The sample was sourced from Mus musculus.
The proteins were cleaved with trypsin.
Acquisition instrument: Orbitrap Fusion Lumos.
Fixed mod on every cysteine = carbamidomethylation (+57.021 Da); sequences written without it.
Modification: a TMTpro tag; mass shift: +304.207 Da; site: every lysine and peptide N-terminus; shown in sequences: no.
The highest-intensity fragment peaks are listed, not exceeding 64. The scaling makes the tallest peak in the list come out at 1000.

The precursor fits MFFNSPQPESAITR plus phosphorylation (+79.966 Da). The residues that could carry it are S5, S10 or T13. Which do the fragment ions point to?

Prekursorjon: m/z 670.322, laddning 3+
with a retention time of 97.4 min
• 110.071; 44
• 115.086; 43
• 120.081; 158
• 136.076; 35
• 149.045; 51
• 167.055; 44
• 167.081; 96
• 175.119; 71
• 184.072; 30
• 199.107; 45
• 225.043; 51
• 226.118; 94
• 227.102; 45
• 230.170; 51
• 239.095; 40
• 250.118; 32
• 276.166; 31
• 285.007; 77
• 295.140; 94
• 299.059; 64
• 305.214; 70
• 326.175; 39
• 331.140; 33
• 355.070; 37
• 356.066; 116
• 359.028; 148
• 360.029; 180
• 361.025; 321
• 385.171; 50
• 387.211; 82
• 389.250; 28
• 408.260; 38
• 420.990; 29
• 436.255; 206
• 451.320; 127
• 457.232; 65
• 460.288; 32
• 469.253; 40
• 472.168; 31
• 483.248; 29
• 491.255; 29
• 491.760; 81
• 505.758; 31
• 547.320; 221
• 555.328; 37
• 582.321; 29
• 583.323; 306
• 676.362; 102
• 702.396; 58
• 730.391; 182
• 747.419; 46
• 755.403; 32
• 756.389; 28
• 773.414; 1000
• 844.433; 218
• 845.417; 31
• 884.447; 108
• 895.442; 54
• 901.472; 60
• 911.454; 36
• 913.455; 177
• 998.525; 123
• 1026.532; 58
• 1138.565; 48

The modification is on S5: MFFNS(+79.97)PQPESAITR. The signal assigned to y5 at 547.320, y7 at 773.414 and y9 at 998.525 is compatible with S5 and not with S10. y5 at 547.320, y7 at 773.414 and y9 at 998.525 can be explained by S5 but not by T13.

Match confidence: secure
Peaks accounted for: {"175.119": "y1", "276.166": "y2", "389.250": "y3", "460.288": "y4", "547.320": "y5", "676.362": "y6", "773.414": "y7", "387.211": "y7²⁺", "901.472": "y8", "998.525": "y9", "436.255": "b1", "583.323": "b2", "730.391": "b3", "844.433": "b4", "755.403": "y7-H2O", "756.389": "y7-NH3", "884.447": "y8-NH3", "491.255": "y9-NH3²⁺", "913.455": "b5-H3PO4", "1138.565": "b7-H3PO4", "408.260": "a1", "555.328": "a2", "702.396": "a3", "199.107": "int. PE-CO", "226.118": "int. PQ", "227.102": "int. PE", "385.171": "int. PESA", "120.081": "imm F", "305.214": "intact tag"}